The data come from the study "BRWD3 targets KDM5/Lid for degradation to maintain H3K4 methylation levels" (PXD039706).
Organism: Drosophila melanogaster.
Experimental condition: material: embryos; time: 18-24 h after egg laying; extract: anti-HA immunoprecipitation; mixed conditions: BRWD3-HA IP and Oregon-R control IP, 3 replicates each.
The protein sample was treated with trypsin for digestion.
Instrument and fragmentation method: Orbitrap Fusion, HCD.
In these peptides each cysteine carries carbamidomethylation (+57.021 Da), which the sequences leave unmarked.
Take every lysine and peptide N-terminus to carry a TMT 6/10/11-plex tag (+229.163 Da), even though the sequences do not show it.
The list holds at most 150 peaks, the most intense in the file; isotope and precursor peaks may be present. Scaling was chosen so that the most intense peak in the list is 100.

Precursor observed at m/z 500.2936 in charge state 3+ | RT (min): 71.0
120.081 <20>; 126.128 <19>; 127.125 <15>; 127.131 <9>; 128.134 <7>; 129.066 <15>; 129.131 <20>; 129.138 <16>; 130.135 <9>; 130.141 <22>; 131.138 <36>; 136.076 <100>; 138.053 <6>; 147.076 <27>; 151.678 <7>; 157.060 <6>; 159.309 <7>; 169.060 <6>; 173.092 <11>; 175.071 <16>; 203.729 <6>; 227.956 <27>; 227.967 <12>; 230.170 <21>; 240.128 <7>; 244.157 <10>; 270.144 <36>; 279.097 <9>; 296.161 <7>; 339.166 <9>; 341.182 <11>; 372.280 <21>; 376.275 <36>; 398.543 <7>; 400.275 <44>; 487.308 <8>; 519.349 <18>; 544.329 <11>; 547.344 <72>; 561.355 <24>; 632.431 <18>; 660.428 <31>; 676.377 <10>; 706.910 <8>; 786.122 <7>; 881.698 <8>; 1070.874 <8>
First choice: GIFLYDGQK (99%)
Chemical formula: C65[13C]8H113N13[15N]2O18
Error: -0.5 ppm
Explained intensity: 70%
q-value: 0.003
Species: Drosophila melanogaster
Fragment assignments: 376.275 y1+ +K; 561.355 y3+ +GQ; 676.377 y4+ +D; 400.275 b2+ +GI; 547.344 b3+ +F; 660.428 b4+ +L; 487.308 y2-NH3+; 244.157 y2-NH3++; 544.329 y3-NH3+; 372.280 a2+; 519.349 a3+; 632.431 a4+; 279.097 int(YD); 120.081 imm(F); 136.076 imm(Y); 230.170 cleaved tag; 126.128 reporter; 127.125 reporter; 127.131 reporter; 128.134 reporter; 129.131 reporter; 129.138 reporter; 130.135 reporter; 130.141 reporter; 131.138 reporter